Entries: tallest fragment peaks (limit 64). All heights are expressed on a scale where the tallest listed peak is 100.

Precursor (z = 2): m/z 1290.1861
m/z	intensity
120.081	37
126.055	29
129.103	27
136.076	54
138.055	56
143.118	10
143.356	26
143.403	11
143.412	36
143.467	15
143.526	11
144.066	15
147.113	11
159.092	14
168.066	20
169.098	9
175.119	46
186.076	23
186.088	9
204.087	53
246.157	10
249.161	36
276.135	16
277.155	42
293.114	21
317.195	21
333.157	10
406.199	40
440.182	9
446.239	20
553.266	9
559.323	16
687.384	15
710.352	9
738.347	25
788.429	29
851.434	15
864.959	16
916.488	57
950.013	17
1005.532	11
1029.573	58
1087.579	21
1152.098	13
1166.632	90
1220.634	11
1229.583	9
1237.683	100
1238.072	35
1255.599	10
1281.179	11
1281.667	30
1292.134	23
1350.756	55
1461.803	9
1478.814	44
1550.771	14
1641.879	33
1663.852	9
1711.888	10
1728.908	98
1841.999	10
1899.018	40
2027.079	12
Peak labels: 175.119 = y1 | 246.157 = y2 | 317.195 = y3 | 446.239 = y4 | 559.323 = y5 | 687.384 = y6 | 788.429 = y7 | 916.488 = y8 | 1029.573 = y9 | 1166.632 = y10 | 1350.756 = y12 | 1478.814 = y13 | 1641.879 = y14 | 1728.908 = y15 | 864.959 = y15^2+ | 1841.999 = y16 | 1899.018 = y17 | 950.013 = y17^2+ | 2027.079 = y18 | 1087.579 = y19^2+ | 1152.098 = y20^2+ | 277.155 = b2 | 406.199 = b3 | 553.266 = b4 | 738.347 = b6 | 851.434 = b7 | 1229.583 = b10 | 1550.771 = b13 | 1663.852 = b14 | 1220.634 = y11-17 | 1711.888 = y15-17 | 1005.532 = y18-17^2+ | 249.161 = a2 | 710.352 = a6 | 1281.667 = precursor-17^2+ | 186.088 = internal QG | 276.135 = internal FQ | 293.114 = internal YE | 333.157 = internal FQG | 440.182 = internal YEF | 120.081 = Imm-F | 136.076 = Imm-Y
Leading candidate: IYEFQGISYQIAHLQTQLEAAR (confident, 99%)
Formula: C117H179N31O35 | Error: +15.4 ppm | Intensity explained: 68% | Bonds covered: 19 of 21 | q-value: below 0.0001 | Taxon: Bombyx mori | Observed mass: 2578.358 Da

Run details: Sample species: Bombyx mori. The sample: extract: HILIC glycopeptide enrichment, trypsin in-solution digest. Enzyme: trypsin. Fragmentation: HCD; instrument: Q Exactive HF.